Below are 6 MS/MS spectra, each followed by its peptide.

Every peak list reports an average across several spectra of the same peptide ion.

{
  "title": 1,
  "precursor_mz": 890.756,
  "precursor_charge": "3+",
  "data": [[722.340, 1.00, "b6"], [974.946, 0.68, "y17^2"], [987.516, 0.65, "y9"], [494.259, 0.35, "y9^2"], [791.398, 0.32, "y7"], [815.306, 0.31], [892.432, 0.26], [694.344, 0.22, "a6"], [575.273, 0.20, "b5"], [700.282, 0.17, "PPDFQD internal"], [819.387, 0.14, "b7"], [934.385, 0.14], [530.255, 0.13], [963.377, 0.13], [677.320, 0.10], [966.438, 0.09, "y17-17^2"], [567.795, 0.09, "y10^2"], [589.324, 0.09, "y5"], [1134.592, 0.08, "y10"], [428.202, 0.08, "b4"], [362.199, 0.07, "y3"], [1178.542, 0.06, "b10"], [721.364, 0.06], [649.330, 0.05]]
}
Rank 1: QADLFFPPDFQDDFPVAMQVSQK
P(correct): 90%

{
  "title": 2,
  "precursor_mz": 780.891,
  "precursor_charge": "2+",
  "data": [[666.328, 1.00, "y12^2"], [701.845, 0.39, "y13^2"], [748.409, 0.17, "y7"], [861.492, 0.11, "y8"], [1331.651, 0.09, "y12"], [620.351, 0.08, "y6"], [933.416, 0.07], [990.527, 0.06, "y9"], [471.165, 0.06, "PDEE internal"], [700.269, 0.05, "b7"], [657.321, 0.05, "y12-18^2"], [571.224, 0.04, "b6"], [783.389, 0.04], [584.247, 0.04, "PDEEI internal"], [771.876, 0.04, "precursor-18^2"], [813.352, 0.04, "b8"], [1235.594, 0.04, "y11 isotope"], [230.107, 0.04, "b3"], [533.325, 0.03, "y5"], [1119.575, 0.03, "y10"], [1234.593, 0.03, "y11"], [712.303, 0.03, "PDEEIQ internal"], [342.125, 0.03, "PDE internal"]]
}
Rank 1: SAAPDEEIQSTSVVK
P(correct): 99%

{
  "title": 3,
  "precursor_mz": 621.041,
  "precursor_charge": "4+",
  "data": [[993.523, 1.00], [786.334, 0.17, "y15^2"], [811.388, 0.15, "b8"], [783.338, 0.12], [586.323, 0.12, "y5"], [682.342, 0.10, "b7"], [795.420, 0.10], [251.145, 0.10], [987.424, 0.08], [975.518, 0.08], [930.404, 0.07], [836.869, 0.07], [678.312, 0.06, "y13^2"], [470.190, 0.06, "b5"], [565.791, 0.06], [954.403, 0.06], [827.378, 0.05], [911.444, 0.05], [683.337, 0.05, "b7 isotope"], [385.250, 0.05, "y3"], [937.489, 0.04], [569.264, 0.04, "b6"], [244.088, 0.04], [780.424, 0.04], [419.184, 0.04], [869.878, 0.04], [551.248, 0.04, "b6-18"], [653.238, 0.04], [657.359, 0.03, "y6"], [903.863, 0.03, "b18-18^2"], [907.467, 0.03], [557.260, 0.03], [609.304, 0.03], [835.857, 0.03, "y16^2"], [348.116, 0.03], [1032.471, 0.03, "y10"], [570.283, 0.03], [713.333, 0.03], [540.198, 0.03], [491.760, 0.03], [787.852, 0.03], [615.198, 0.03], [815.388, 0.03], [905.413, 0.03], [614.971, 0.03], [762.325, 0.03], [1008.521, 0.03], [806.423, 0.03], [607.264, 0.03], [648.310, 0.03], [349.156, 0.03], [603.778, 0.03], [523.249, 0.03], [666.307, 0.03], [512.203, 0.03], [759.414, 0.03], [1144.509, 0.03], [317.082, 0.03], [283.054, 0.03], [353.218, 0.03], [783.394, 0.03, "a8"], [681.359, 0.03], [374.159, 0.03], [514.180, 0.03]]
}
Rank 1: SSAHSVLEVSEADHGAC(cam)SASNPLR
P(correct): 90%

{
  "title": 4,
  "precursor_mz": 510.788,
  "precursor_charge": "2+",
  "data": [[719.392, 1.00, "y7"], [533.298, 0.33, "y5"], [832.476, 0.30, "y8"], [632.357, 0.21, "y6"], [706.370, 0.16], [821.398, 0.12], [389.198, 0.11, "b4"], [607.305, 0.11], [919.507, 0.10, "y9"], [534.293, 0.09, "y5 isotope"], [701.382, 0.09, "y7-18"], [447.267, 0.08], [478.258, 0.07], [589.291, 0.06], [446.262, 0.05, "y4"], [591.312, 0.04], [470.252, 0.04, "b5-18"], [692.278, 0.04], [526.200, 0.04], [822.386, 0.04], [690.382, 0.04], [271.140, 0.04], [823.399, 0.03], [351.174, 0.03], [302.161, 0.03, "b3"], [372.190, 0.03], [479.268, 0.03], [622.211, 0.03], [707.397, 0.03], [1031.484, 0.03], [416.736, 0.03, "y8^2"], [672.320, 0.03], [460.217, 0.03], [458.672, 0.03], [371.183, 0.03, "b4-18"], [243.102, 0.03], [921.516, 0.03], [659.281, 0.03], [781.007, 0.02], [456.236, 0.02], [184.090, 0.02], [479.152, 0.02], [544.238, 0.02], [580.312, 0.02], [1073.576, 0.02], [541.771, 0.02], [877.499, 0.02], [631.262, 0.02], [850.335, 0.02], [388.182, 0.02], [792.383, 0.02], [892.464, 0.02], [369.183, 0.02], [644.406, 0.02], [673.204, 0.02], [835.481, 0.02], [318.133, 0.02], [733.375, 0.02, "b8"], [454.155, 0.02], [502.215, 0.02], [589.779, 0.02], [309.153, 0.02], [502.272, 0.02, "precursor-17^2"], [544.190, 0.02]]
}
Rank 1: TSISVSSALR
P(correct): 99%

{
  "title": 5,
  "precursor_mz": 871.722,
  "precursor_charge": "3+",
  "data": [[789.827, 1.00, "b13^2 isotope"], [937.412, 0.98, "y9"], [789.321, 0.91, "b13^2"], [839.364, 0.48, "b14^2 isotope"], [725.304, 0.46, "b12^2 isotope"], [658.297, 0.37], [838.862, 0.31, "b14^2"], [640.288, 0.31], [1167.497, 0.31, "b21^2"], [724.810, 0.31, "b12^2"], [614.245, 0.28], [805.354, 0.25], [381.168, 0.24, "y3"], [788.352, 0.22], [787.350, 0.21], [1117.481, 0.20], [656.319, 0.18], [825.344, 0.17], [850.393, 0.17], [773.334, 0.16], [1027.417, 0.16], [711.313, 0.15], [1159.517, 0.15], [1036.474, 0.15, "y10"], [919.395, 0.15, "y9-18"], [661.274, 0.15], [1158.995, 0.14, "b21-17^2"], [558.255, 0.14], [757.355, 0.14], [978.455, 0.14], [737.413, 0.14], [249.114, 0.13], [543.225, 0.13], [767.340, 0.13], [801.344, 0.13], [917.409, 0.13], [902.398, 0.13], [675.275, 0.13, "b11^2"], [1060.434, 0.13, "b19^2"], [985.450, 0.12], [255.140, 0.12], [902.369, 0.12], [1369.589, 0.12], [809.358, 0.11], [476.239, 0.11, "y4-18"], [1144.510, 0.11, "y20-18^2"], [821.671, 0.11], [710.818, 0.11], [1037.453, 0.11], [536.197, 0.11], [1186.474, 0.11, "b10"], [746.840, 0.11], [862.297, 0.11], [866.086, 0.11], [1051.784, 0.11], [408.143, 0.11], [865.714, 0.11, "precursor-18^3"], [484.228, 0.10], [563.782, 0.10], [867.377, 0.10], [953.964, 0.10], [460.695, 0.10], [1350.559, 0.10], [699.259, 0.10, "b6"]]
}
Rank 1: SGYFDETKEEYVEVPSDSGITFN
P(correct): 90%

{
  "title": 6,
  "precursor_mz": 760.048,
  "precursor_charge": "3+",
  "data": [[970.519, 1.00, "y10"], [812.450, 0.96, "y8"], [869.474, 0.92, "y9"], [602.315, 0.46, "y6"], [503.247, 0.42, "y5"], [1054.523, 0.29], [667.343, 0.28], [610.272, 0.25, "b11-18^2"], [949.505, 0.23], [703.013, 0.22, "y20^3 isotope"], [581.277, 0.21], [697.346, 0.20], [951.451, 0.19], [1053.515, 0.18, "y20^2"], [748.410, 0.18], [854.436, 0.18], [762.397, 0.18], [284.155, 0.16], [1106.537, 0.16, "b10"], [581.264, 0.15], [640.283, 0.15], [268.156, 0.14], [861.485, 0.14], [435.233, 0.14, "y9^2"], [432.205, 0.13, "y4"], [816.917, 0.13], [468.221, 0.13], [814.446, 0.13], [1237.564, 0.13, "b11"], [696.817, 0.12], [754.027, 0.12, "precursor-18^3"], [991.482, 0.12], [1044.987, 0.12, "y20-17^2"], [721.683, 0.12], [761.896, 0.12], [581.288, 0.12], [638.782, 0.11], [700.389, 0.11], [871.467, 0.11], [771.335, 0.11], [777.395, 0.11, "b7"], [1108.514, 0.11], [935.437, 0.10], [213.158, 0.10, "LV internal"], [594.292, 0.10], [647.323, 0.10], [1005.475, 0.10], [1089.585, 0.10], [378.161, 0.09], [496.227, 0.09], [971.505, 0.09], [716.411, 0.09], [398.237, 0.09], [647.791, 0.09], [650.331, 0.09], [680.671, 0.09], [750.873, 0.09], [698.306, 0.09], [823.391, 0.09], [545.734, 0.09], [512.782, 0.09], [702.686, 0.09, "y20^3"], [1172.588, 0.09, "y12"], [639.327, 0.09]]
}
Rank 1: TAPAWLHEEAMATGPLVAEGAR
P(correct): 90%

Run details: In terms of species, the sample is from Zea mays. Fragmentation: CID.